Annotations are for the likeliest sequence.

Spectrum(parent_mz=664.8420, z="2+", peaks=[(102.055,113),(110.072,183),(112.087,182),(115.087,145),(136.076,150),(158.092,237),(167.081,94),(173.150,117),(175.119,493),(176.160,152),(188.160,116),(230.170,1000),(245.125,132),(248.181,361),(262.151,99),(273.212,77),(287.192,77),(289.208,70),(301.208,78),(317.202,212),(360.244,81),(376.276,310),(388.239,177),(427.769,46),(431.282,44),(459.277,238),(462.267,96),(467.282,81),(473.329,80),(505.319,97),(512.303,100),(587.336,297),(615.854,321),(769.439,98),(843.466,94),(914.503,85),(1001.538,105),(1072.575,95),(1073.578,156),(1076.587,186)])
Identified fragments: 175.119 y1+; 262.151 y2+; 462.267 y4+; 317.202 b1+; 388.239 b2+; 459.277 b3+; 587.336 b4+; 158.092 y1-NH3+; 245.125 y2-NH3+; 843.466 y8-H3PO4+; 914.503 y9-H3PO4+; 769.439 b6-H3PO4+; 289.208 a1+; 360.244 a2+; 431.282 a3+; 615.854 p-H3PO4++; 112.087 Imm-R-NH3; 230.170 intact tag
Best match: (+229.16)-SAAQLS(+79.97)LSSR (confidence 0.98)
Modified residues: a TMT 6/10/11-plex tag on the N-terminus and phosphorylation on S6
Explained intensity: 58%
Bond coverage: 7 of 9
Source protein: Prostaglandin E synthase 2 (PTGES2, Q9H7Z7)
Location: 90-99
Neutral mass: 1327.669 Da
Order taken from the database: L5-S6, L7-S8

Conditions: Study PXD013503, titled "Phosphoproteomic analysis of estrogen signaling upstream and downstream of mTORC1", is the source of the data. The sample analysed here came from Homo sapiens. Which instrument? Q Exactive.